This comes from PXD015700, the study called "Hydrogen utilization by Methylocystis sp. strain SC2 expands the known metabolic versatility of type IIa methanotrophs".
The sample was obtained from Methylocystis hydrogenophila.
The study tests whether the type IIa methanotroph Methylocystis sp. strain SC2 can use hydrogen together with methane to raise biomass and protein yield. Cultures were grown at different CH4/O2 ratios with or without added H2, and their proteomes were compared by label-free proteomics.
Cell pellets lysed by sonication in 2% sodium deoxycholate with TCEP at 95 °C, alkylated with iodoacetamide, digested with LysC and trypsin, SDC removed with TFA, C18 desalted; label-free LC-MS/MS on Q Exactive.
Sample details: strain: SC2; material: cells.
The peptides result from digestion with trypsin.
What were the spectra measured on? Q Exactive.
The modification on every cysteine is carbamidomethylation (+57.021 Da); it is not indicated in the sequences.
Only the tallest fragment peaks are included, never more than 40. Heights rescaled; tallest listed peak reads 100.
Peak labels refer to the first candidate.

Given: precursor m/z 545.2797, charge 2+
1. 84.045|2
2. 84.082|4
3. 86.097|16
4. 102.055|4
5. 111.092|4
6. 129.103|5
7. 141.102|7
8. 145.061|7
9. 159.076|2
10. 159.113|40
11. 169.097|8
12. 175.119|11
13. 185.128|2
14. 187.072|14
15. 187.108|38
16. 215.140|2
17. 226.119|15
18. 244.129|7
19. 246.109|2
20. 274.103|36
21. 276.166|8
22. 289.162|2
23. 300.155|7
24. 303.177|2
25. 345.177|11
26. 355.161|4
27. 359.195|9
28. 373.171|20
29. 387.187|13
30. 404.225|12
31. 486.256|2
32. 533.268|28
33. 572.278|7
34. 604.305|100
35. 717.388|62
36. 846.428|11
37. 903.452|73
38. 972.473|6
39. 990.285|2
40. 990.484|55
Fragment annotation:
ion	m/z
y1 +R	175.119
y2 +T	276.166
y3 +Q	404.225
y4 +E	533.268
y5 +A	604.305
y6 +I	717.388
y6++	359.195
y7 +E	846.428
y8 +G	903.452
y9 +S	990.484
b2 +VS	187.108
b3 +G	244.129
b4 +E	373.171
b5 +I	486.256
y9-H2O	972.473
b2-H2O	169.097
b3-H2O	226.119
b4-H2O	355.161
a2	159.113
a4	345.177
internal SG	145.061
internal GE-CO	159.076
internal IA	185.128
internal GE	187.072
internal SGE	274.103
internal GEI	300.155
internal SGEI	387.187
Imm-E-H2O	84.045
Imm-L/I	86.097
Imm-E	102.055
Shortlist:
- VSGEIAEQTR - high, 99%
PTMs: none
Chemical formula: C44H76N14O18
Monoisotopic mass: 1088.5462 Da
Error: -1.2 ppm
Bond coverage: 9 of 9
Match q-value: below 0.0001
Neutral mass: 1088.545 Da
Order not shown by the fragments: none